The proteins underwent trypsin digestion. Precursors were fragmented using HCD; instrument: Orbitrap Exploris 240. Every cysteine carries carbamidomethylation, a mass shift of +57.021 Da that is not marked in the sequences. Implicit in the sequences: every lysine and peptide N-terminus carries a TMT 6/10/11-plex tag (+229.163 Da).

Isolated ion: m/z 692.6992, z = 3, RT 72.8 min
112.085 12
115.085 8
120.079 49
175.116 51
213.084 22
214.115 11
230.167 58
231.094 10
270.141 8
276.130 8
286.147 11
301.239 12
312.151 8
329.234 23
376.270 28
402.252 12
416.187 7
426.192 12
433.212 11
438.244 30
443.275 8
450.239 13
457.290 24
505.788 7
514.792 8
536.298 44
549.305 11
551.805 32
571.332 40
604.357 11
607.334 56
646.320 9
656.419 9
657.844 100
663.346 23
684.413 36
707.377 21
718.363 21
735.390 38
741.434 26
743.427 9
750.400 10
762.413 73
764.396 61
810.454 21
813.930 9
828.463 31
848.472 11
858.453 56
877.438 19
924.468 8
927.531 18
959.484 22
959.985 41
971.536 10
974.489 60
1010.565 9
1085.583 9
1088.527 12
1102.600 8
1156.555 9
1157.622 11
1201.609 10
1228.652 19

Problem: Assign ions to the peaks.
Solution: 112.085 -> imm R-NH3, 120.079 -> imm F, 175.116 -> y1, 213.084 -> PD internal, 214.115 -> VN internal, 230.167 -> intact tag, 276.130 -> QF internal, 286.147 -> y2-NH3, 301.239 -> a1, 312.151 -> PDV internal, 329.234 -> b1, 426.192 -> NPDV internal, 433.212 -> y3-NH3, 438.244 -> b5^2, 450.239 -> y3, 457.290 -> b2, 549.305 -> y4, 551.805 -> b7^2, 604.357 -> b3, 646.320 -> y5-NH3, 657.844 -> b9^2, 663.346 -> y5, 707.377 -> b10^2, 743.427 -> b4-NH3, 762.413 -> y6, 764.396 -> b11^2, 813.930 -> b12^2, 858.453 -> b5-NH3, 877.438 -> y7, 971.536 -> b6-NH3, 974.489 -> y8, 1085.583 -> b7-NH3, 1088.527 -> y9, 1102.600 -> b7, 1201.609 -> y10

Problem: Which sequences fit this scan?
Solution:
1. VQFRDLNPDVNVFQR (0.99)

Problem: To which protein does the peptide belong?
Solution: V-type proton ATPase 116 kDa subunit a 1 (Atp6v0a1, Q9Z1G4), residues 35 to 49.

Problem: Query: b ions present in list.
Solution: b1, b2, b3, b5, b7, b9, b10, b11 and b12.